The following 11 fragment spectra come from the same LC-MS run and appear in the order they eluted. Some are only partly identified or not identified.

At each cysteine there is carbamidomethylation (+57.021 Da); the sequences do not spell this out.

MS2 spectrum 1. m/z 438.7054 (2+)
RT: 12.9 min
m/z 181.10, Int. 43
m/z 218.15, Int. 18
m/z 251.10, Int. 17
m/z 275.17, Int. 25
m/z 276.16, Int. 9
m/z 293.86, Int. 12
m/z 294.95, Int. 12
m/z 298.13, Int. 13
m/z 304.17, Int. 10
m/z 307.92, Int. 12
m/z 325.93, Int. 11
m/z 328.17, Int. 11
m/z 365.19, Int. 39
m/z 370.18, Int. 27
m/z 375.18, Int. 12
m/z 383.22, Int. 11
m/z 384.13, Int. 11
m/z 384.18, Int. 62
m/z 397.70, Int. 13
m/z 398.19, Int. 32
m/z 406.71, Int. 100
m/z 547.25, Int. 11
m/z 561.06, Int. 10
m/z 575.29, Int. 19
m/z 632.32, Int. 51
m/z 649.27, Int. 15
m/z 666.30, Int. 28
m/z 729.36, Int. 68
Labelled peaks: nothing assigned
Putative peptide: none found

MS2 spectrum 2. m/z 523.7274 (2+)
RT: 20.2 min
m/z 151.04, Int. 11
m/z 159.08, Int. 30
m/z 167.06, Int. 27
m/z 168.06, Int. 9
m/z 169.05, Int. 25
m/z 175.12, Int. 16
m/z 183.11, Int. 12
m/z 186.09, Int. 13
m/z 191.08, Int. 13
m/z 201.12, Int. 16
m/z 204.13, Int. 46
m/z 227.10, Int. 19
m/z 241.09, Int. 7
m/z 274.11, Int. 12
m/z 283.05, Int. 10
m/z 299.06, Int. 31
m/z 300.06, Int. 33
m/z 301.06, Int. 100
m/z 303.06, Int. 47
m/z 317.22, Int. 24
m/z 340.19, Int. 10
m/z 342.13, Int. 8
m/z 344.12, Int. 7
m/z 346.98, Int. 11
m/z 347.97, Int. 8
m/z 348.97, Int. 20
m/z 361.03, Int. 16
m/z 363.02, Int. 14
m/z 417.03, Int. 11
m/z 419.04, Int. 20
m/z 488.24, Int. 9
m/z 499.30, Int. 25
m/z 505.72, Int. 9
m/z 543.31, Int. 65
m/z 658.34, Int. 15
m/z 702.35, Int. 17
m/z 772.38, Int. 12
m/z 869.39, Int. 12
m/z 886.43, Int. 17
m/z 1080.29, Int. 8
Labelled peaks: nothing assigned
Putative peptide: none found

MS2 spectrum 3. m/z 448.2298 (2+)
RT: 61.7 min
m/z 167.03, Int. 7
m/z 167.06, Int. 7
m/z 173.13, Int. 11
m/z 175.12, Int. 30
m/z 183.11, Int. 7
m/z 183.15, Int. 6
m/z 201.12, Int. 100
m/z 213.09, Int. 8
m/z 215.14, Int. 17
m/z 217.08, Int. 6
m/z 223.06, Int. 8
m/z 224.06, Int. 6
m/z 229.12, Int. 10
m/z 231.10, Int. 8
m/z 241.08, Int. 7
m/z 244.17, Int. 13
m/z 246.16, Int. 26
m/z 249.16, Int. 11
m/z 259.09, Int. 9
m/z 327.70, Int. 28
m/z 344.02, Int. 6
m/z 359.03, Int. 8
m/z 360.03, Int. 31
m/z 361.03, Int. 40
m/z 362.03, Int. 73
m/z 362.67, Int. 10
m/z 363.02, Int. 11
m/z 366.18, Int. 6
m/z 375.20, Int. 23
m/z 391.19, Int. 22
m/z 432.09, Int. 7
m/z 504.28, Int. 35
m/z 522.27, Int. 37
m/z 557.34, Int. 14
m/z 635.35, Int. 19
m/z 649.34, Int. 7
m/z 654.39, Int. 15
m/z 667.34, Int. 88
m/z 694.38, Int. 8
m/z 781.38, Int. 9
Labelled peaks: y1 at 175.12, a2 at 201.12, b2 at 229.12, y3 at 391.19, y4 at 504.28, y5 at 667.34
Putative peptide: DIYLSER (confidence 65%); something else (confidence 35%)

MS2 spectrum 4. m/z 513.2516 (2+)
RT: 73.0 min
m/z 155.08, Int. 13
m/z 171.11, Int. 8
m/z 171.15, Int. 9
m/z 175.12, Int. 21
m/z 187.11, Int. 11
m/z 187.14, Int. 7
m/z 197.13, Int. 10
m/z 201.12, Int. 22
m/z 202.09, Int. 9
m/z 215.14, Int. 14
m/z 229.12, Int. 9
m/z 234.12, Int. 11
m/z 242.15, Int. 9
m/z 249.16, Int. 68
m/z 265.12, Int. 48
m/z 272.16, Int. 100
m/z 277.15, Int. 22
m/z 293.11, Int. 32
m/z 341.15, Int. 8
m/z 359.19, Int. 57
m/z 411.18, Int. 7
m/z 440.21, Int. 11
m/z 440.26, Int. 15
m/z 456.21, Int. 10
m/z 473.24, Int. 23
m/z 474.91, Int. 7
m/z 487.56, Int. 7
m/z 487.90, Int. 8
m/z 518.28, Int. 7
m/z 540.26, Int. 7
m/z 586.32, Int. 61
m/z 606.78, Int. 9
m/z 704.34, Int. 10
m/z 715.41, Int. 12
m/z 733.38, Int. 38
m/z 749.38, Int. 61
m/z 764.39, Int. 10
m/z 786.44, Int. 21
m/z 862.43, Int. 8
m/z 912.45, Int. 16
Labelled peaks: a2 at 265.12, b2 at 293.11, int PEN at 341.15, int PENV at 440.21, y5 at 586.32, y6 at 733.38, y7 at 862.43
Putative peptide: YEFPENVK (confidence 70%); something else (confidence 30%)
Further peaks fit a co-eluting peptide: LYYINPDK [z=2] - b2 at 277.15, y3 at 359.19, y4 at 473.24, y6 at 749.38, b6 at 764.39, y7 at 912.45

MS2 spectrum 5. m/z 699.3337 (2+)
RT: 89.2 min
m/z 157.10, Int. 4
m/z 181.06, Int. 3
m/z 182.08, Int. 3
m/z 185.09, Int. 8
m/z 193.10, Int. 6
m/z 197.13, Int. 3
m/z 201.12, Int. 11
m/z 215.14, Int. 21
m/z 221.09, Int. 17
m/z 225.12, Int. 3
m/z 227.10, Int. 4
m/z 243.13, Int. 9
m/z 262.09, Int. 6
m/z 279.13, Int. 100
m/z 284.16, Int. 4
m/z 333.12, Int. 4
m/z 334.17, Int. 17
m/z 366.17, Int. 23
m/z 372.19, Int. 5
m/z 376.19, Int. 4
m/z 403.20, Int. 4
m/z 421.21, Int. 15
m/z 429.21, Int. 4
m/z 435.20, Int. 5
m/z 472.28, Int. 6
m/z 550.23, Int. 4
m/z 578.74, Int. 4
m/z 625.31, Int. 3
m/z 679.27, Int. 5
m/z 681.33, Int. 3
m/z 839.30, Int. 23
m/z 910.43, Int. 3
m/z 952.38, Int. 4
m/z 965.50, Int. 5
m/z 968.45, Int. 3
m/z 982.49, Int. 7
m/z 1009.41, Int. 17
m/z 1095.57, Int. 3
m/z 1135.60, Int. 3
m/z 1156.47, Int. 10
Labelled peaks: nothing assigned
Putative peptide: no peptide assigned

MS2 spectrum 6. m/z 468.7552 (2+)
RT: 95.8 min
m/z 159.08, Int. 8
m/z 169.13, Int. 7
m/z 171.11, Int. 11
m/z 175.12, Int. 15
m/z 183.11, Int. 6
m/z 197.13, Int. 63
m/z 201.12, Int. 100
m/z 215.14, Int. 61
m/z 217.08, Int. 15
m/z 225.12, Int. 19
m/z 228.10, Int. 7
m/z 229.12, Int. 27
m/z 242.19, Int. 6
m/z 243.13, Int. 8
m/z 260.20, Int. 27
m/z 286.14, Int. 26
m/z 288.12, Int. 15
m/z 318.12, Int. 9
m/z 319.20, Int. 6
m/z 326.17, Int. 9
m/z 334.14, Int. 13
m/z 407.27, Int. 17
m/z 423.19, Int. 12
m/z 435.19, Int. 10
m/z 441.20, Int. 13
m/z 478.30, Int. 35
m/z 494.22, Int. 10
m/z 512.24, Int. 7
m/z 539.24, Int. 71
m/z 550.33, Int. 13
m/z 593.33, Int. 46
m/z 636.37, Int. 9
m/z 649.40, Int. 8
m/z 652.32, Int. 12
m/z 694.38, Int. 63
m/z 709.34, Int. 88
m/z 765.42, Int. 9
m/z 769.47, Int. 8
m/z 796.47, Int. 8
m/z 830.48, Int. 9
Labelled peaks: a2 at 215.14, b2-18 at 225.12, y2-18 at 242.19, b2 at 243.13, y2 at 260.20, int TDA at 288.12, b3-18 at 326.17, int DAF at 334.14, y3 at 407.27, int TDAF at 435.19, b4-18 at 441.20, y4 at 478.30, b5-18 at 512.24, y5 at 593.33, y6 at 694.38
Putative peptide: ELTDAFLK (confidence 98%)
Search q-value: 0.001

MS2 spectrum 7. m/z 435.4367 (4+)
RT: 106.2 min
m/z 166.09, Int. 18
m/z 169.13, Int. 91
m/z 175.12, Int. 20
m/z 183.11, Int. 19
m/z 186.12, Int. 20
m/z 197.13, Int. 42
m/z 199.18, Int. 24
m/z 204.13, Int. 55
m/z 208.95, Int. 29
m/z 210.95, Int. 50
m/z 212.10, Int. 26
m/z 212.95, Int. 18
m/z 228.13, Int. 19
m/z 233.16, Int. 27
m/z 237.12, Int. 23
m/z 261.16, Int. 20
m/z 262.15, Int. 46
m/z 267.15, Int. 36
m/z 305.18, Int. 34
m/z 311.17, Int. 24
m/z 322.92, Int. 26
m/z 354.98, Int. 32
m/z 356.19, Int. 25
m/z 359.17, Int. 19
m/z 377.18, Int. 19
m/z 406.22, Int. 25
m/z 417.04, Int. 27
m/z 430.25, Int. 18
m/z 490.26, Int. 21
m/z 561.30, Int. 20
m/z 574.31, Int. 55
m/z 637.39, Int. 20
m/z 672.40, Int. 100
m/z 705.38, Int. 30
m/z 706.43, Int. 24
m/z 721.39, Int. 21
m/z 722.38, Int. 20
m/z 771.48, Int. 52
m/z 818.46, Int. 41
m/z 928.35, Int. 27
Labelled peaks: nothing assigned
Putative peptide: no reliable match

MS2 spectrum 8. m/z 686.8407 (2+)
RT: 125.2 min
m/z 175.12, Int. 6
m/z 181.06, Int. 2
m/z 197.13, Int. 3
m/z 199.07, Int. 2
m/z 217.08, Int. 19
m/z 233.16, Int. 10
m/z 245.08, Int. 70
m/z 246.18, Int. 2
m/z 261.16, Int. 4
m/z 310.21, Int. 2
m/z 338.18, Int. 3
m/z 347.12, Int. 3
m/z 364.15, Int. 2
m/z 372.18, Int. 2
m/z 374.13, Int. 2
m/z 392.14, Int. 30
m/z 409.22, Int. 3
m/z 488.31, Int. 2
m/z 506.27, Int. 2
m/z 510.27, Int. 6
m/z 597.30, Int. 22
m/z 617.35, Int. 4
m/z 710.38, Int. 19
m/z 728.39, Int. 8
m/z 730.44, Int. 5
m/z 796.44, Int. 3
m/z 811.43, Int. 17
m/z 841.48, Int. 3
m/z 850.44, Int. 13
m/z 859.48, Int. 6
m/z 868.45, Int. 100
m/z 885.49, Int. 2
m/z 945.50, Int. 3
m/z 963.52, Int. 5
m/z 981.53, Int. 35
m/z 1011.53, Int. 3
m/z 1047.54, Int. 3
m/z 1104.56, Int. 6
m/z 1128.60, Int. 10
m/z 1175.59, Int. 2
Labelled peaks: nothing assigned
Putative peptide: not identified

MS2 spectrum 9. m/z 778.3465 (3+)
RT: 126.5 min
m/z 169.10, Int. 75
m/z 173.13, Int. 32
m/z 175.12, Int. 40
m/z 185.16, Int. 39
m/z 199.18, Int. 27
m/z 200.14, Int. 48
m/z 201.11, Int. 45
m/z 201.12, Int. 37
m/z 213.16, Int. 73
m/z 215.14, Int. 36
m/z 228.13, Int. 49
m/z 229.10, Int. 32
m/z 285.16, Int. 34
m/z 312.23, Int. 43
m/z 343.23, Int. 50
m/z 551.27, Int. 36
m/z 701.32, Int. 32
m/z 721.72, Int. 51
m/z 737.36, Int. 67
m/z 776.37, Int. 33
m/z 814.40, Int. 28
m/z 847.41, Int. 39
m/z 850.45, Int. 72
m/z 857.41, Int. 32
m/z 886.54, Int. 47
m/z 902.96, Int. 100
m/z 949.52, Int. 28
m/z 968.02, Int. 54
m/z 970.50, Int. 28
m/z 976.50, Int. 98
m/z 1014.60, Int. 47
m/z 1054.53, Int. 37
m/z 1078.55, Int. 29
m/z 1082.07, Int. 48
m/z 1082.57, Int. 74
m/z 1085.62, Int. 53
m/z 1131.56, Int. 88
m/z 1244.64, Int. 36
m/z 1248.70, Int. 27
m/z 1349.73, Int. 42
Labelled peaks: nothing assigned
Putative peptide: no reliable match

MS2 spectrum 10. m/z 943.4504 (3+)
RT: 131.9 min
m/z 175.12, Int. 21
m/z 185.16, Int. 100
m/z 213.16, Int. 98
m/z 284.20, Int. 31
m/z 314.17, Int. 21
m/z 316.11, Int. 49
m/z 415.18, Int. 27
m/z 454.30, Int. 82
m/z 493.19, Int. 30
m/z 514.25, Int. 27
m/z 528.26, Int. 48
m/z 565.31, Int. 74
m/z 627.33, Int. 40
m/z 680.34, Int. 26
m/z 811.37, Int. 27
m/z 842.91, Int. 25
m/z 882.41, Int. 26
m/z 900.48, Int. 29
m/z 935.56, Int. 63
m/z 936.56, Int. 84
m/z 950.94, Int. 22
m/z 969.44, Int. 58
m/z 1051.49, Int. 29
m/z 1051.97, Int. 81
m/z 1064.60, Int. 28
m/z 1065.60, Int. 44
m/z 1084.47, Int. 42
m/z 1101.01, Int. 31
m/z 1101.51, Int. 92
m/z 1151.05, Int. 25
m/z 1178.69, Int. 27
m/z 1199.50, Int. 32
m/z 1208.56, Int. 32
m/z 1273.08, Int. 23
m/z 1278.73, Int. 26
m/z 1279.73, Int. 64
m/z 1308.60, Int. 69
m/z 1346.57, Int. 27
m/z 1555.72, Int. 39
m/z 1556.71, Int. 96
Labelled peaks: nothing assigned
Putative peptide: no confident match
Part of the spectrum fits: VLAEDVVSDTDKPLFDNSAMDGYAVR [z=3] - y1 at 175.12, b2 at 213.16, b3 at 284.20, b5 at 528.26, y5 at 565.31, b6 at 627.33, y6 at 680.34, y7 at 811.37, y8 at 882.41, y9 at 969.44, y14 at 1555.72

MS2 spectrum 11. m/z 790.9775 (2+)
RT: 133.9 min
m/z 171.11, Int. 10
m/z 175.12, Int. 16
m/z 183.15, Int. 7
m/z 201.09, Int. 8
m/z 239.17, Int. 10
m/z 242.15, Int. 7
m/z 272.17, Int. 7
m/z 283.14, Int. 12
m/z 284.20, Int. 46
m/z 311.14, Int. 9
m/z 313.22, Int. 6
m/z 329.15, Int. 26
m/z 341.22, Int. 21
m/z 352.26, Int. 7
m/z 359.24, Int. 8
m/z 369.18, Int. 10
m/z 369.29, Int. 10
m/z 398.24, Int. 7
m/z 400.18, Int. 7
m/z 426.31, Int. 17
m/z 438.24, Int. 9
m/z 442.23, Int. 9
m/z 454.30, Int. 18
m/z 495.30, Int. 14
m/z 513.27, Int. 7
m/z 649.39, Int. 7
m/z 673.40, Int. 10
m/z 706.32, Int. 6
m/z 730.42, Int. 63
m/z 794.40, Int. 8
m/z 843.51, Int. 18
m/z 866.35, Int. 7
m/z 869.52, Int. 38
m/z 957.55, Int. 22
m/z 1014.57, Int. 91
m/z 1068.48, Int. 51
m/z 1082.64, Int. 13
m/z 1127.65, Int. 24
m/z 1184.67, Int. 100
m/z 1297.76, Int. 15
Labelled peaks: nothing assigned
Putative peptide: unassigned

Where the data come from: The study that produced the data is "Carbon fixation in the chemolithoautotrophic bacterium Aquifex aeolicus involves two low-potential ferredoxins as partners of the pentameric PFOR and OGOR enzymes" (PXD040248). The sample was sourced from Aquifex aeolicus. Sample details: strain: VF5; material: cells; medium: SME mineral medium with thiosulfate under H2/CO2; time: late exponential phase; extract: total protein extract (5% SDS), S-Trap digestion. Peptides were generated by digestion with trypsin. Acquisition: HCD on Q Exactive.